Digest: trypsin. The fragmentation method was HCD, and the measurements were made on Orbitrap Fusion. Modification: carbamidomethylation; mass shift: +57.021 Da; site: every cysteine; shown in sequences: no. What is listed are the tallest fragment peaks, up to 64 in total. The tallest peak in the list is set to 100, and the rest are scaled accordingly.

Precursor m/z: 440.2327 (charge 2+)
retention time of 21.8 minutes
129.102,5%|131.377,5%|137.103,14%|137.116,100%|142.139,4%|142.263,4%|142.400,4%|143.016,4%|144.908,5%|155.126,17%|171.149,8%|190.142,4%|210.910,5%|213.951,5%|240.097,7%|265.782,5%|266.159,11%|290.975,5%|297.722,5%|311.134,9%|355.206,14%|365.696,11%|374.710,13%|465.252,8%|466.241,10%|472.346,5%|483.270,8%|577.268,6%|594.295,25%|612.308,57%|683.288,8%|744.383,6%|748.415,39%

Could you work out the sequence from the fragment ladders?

The precursor at m/z 440.2327, charge 2+, has a neutral mass of 878.451 Da.

Series: y; read from: C-terminus; start: water plus a proton (19.018):
y1 155.126: +136.108 = K(+8.01)
y3 355.206: +200.080 = tentatively A + E, order unknown
y4 483.270: +128.064 = Q
y5 612.308: +129.038 = E
y6 748.415: +136.107 = K(+8.01)
From the last y ion to the intact peptide (MH+): 131.04 = M

The steps fix MK(+8)EQ<gap 200.080>K(+8), where a mass stands for residues that they leave open.

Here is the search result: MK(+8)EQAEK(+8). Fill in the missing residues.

200.080: AE, 200.080 by calculation
Calculated mass 878.450 Da; observed 878.451 Da.

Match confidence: high, 99%
Fragment matches:
y1-H2O: 137.116
y1: 155.126
y2-H2O: 266.159
y3: 355.206
y6^2: 374.710
y4-H2O: 465.252
y4-NH3: 466.241
y4: 483.270
y5-H2O: 594.295
y5: 612.308
y6: 748.415